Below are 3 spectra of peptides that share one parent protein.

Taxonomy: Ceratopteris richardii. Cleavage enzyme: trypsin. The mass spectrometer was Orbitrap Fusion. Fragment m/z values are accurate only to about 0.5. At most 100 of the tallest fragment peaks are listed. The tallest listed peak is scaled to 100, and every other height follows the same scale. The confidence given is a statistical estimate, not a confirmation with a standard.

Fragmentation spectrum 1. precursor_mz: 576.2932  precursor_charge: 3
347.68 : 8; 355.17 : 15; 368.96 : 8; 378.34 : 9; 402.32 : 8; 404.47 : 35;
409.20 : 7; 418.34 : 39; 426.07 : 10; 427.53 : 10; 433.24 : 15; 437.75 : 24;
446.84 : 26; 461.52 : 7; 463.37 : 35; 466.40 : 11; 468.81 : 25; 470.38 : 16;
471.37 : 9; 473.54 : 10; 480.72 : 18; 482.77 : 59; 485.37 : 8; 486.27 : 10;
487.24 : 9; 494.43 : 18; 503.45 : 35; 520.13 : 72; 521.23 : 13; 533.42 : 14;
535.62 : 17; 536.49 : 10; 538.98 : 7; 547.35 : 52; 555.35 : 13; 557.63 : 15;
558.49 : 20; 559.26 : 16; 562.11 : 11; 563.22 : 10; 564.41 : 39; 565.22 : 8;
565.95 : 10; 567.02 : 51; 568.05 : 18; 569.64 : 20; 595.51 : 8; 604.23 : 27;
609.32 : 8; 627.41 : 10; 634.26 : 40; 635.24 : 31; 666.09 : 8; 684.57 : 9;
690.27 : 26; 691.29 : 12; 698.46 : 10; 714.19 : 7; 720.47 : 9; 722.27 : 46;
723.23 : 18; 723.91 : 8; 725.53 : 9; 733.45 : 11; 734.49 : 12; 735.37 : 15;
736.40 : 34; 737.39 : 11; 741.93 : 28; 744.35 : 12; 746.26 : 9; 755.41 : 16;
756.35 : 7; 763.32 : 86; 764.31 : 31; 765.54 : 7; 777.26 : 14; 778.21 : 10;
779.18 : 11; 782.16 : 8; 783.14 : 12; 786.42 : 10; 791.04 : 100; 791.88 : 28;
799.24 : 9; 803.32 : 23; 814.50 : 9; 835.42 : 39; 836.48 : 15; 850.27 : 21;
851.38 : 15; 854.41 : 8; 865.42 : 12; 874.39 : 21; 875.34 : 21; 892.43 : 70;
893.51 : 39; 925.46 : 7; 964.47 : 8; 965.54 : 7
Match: VAGHDELLEENPYLK, 99%
Explained peaks:
mz,ion
520.13,y(4)
634.26,y(5)
763.32,y(6)
892.43,y(7)
446.84,y(7)^2+
503.45,y(8)^2+
814.50,y(14)^2+
609.32,b(6)
722.27,b(7)
835.42,b(8)
418.34,b(8)^2+
964.47,b(9)
482.77,b(9)^2+
547.35,b(10)^2+
604.23,b(11)^2+
734.49,b(13)^2+
791.04,b(14)^2+
746.26,y(6)-NH3
409.20,b(8)-H2O^2+
521.23,y(4) iso1
723.23,b(7) iso1
764.31,y(6) iso1
836.48,b(8) iso1
893.51,y(7) iso1

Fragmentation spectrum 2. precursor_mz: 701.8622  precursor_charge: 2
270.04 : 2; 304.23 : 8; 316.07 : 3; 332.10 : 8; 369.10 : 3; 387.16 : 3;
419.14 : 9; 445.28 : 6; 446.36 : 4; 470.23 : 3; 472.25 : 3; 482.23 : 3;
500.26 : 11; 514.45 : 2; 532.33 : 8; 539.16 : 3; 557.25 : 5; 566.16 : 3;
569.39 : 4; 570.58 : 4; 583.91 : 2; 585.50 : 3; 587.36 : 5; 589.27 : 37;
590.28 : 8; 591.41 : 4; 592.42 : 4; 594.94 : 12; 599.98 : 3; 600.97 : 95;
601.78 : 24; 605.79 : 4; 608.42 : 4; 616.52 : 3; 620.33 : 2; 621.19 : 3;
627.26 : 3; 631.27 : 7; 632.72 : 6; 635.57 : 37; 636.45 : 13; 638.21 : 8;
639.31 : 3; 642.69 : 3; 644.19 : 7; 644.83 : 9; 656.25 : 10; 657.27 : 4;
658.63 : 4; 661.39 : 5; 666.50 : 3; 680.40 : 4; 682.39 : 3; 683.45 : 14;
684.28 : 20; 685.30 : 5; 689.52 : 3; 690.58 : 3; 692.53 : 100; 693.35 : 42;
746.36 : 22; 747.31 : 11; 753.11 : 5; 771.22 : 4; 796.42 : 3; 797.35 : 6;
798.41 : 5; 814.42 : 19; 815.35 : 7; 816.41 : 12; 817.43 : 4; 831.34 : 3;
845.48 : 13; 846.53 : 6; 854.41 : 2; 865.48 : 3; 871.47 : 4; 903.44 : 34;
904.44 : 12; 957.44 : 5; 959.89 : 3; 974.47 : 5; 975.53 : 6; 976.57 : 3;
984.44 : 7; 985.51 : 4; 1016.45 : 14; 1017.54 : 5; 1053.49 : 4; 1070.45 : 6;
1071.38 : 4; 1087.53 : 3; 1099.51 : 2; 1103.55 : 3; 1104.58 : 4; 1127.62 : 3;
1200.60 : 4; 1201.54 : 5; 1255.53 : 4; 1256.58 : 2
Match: VDTALSNIGLDER, 99%
Explained peaks:
mz,ion
304.23,y(2)
419.14,y(3)
532.33,y(4)
589.27,y(5)
816.41,y(7)
903.44,y(8)
1016.45,y(9)
1087.53,y(10)
594.94,y(11)^2+
316.07,b(3)
387.16,b(4)
500.26,b(5)
587.36,b(6)
814.42,b(8)
871.47,b(9)
984.44,b(10)
1099.51,b(11)
369.10,b(4)-H2O
482.23,b(5)-H2O
683.45,b(7)-H2O
684.28,b(7)-NH3
796.42,b(8)-H2O
797.35,b(8)-NH3
854.41,b(9)-NH3
472.25,a(5)
1200.60,a(12)
692.53,parent-H2O^2+
590.28,y(5) iso1
815.35,b(8) iso1
817.43,y(7) iso1
904.44,y(8) iso1
985.51,b(10) iso1
1017.54,y(9) iso1

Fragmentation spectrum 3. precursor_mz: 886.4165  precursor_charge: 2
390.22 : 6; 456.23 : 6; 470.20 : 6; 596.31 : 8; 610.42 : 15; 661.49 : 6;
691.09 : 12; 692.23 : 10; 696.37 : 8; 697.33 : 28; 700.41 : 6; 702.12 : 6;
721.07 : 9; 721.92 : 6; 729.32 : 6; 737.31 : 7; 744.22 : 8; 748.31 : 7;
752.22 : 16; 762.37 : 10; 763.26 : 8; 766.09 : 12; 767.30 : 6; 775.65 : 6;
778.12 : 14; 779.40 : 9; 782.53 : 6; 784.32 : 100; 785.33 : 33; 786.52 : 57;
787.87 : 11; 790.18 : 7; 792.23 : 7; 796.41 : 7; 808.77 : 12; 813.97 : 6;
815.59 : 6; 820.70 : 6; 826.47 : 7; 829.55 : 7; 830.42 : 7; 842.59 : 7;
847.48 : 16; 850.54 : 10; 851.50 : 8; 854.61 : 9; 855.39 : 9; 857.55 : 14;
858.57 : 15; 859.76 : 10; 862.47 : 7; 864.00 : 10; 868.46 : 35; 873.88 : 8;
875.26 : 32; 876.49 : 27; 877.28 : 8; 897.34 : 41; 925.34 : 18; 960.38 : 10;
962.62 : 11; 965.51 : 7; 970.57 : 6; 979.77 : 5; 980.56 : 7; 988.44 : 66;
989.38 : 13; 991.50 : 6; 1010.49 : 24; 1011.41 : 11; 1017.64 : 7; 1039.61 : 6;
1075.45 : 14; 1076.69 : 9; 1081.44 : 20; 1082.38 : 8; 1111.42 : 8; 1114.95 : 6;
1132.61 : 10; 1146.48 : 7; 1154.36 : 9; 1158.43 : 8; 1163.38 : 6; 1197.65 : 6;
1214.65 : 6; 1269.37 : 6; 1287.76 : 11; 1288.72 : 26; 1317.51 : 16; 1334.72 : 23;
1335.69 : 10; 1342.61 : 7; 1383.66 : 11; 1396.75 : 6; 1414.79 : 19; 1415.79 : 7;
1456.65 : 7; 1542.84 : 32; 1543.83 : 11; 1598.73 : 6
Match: ALMDEMALISTEEYR, 99%
Explained peaks:
mz,ion
596.31,y(4)
697.33,y(5)
784.32,y(6)
897.34,y(7)
1010.49,y(8)
1081.44,y(9)
1456.65,y(12)
691.09,b(6)
762.37,b(7)
875.26,b(8)
988.44,b(9)
1075.45,b(10)
744.22,b(7)-H2O
970.57,b(9)-H2O
1158.43,b(11)-H2O
785.33,y(6) iso1
989.38,b(9) iso1
1011.41,y(8) iso1
1082.38,y(9) iso1

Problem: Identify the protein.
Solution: phosphoenolpyruvate carboxylase (KP509_13G014900, A0A8T2TFL7).

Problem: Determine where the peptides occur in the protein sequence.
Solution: VDTALSNIGLDER (267-279), ALMDEMALISTEEYR (718-732), VAGHDELLEENPYLK (877-891).

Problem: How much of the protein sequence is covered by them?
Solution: 43 of its 968 residues (4%).